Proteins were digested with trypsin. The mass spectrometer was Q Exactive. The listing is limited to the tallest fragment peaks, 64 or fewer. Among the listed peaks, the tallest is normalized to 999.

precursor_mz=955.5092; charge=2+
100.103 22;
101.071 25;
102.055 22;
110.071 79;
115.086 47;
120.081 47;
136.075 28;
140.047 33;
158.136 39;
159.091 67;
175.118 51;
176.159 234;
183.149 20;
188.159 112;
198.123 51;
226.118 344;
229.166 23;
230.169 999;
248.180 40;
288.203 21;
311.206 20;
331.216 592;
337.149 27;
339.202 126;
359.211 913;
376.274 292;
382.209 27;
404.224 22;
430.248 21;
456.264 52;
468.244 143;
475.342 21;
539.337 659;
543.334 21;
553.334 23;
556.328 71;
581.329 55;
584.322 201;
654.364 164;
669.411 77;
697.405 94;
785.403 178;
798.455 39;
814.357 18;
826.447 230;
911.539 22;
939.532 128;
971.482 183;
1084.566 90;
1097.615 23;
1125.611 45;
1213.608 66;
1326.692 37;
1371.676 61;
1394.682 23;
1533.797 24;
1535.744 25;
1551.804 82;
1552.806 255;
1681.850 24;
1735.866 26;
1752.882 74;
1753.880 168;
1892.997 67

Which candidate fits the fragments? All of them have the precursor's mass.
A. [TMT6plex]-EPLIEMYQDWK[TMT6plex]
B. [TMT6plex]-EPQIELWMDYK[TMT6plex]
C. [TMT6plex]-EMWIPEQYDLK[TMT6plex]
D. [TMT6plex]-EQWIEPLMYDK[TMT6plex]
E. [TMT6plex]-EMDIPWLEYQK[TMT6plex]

Best fit: B

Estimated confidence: firm, 99%
Interpreted peaks: 101.071 = Imm-Q; 102.055 = Imm-E; 136.075 = Imm-Y; 159.091 = Imm-W; 198.123 = int(PQ-CO); 226.118 = int(PQ); 230.169 = intact tag; 331.216 = a1; 339.202 = int(PQI); 359.211 = b1; 376.274 = y1; 456.264 = b2; 468.244 = int(PQIE); 539.337 = y2; 556.328 = a3; 581.329 = int(PQIEL); 584.322 = b3; 654.364 = y3; 669.411 = a4; 697.405 = b4; 785.403 = y4; 798.455 = a5; 826.447 = b5; 911.539 = a6; 939.532 = b6; 971.482 = y5; 1084.566 = y6; 1097.615 = a7; 1125.611 = b7; 1213.608 = y7; 1326.692 = y8; 1371.676 = b9; 1533.797 = y10-H2O; 1551.804 = y10